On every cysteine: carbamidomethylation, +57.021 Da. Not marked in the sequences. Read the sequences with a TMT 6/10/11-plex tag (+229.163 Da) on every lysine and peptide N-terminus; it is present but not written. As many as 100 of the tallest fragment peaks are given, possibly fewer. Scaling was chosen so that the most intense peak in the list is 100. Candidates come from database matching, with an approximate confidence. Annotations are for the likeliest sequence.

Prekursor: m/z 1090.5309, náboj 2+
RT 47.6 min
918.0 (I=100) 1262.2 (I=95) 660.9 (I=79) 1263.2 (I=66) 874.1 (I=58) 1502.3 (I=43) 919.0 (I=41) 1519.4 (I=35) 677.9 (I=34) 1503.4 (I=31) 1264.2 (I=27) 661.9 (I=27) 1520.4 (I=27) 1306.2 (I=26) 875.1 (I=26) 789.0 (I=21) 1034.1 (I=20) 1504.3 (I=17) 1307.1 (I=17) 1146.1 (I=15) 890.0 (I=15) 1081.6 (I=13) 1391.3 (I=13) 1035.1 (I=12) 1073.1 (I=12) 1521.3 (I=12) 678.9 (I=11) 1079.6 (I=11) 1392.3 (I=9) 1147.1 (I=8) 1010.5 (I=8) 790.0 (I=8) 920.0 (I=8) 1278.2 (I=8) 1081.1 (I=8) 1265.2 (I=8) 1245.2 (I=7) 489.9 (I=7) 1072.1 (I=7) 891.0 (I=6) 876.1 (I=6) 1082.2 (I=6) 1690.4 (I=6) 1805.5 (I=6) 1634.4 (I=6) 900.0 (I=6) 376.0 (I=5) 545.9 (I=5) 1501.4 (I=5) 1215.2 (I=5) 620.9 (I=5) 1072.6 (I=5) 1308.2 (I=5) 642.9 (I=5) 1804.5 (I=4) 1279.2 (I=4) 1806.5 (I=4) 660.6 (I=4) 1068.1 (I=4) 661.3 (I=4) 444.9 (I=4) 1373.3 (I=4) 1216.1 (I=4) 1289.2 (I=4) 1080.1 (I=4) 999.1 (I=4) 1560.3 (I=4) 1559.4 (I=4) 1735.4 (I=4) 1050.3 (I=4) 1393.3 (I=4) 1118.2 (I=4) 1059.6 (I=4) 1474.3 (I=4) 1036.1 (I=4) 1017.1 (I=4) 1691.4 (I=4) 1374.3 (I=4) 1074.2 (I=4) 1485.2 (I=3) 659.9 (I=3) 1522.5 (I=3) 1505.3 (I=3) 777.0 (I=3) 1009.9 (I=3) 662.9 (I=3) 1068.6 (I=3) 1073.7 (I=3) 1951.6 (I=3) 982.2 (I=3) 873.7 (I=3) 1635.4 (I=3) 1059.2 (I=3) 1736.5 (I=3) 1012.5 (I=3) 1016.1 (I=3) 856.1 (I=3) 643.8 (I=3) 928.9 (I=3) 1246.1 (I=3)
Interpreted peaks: 376.0 [y1 +K], 489.9 [y2 +N], 620.9 [y3 +M], 677.9 [y4 +G], 777.0 [y5 +V], 874.1 [y6 +P], 1034.1 [y7 +C], 1262.2 [y9 +PM], 1391.3 [y10 +E], 1519.4 [y11 +Q], 1634.4 [y12 +D], 1735.4 [y13 +T], 444.9 [b2 +SQ], 545.9 [b3 +T], 660.9 [b4 +D], 789.0 [b5 +Q], 918.0 [b6 +E], 1146.1 [b8 +PM], 1306.2 [b9 +C], 1502.3 [b11 +PV], 1559.4 [b12 +G], 1690.4 [b13 +M], 1804.5 [b14 +N], 659.9 [y4-H2O], 856.1 [y6-H2O], 1017.1 [y7-NH3], 1245.2 [y9-NH3], 1373.3 [y10-H2O], 1501.4 [y11-H2O], 642.9 [b4-H2O], 900.0 [b6-H2O], 1289.2 [b9-NH3], 1485.2 [b11-NH3], 890.0 [a6], 1118.2 [a8], 1278.2 [a9], 1474.3 [a11], 1081.1 [prec-H2O++], 678.9 [y4 isotope], 790.0 [b5 isotope], 875.1 [y6 isotope], 919.0 [b6 isotope], 1035.1 [y7 isotope], 1147.1 [b8 isotope], 1246.1 [y9-NH3 isotope], 1263.2 [y9 isotope], 1307.1 [b9 isotope], 1392.3 [y10 isotope], 1503.4 [b11 isotope], 1520.4 [y11 isotope], 1560.3 [b12 isotope], 1635.4 [y12 isotope], 1691.4 [b13 isotope], 1736.5 [y13 isotope], 1805.5 [b14 isotope]
Likeliest peptide: SQTDQEPMCPVGMNK
Match probability: 0.99
Mods: only the fixed ones; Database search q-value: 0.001; From protein: Collagen alpha-2(IV) chain (COL4A2, P08572); Specificity: one end was not made by the enzyme; Residues the ladder does not order: S1-Q2, P7-M8

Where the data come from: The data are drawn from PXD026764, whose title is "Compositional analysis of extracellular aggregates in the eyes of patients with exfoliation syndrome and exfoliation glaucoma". Species: Homo sapiens. Recorded for this sample: material: lens capsule; fraction: 17% acetonitrile elution step. enzyme=trypsin. Recorded with CID fragmentation (instrument: Orbitrap Fusion). The fragment scans are low resolution (about ±0.5 m/z).